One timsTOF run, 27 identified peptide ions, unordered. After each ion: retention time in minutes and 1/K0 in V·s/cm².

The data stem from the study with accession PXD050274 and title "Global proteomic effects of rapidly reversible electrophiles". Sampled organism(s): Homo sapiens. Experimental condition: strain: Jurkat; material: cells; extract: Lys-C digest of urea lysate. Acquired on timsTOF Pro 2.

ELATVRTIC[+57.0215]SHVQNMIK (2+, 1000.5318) RT 32.9 min; 1/K0 = 1.182
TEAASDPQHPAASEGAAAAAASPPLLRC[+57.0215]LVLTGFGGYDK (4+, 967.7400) RT 44.4 min; 1/K0 = 1.190
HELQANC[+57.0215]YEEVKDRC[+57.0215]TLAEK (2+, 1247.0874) RT 21.8 min; 1/K0 = 1.256
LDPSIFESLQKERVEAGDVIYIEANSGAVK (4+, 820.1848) RT 63.0 min; 1/K0 = 0.876
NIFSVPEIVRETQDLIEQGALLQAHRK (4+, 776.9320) RT 51.3 min; 1/K0 = 1.025
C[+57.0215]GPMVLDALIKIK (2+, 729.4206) RT 40.9 min; 1/K0 = 1.084
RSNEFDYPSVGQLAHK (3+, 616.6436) RT 27.2 min; 1/K0 = 0.910
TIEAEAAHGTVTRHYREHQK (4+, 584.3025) RT 15.0 min; 1/K0 = 0.836
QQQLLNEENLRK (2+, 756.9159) RT 22.6 min; 1/K0 = 1.022
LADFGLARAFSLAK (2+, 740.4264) RT 40.2 min; 1/K0 = 1.096
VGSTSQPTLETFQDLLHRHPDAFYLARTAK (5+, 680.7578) RT 38.9 min; 1/K0 = 0.931
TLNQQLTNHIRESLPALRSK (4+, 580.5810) RT 30.9 min; 1/K0 = 0.824
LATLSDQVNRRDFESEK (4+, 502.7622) RT 24.2 min; 1/K0 = 0.812
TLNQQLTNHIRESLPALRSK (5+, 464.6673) RT 31.0 min; 1/K0 = 0.771
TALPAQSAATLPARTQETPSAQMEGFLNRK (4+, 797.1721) RT 32.9 min; 1/K0 = 1.058
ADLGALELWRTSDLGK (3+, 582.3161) RT 39.5 min; 1/K0 = 0.816
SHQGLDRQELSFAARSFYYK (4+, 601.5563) RT 30.7 min; 1/K0 = 0.893
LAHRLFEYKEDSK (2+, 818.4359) RT 20.0 min; 1/K0 = 1.084
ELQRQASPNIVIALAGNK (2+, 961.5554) RT 33.1 min; 1/K0 = 1.163
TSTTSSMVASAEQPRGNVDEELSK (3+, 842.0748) RT 26.1 min; 1/K0 = 0.965
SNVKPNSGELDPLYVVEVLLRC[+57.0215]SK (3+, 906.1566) RT 50.7 min; 1/K0 = 1.111
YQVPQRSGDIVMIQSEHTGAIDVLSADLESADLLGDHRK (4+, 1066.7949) RT 41.2 min; 1/K0 = 1.218
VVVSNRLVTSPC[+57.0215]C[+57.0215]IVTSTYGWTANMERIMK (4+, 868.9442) RT 43.7 min; 1/K0 = 1.071
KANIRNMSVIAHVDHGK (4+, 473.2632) RT 19.2 min; 1/K0 = 0.818
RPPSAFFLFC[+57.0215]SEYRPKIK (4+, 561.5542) RT 34.3 min; 1/K0 = 0.824
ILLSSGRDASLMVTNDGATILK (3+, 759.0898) RT 36.8 min; 1/K0 = 1.046
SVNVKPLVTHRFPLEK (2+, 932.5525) RT 26.7 min; 1/K0 = 1.175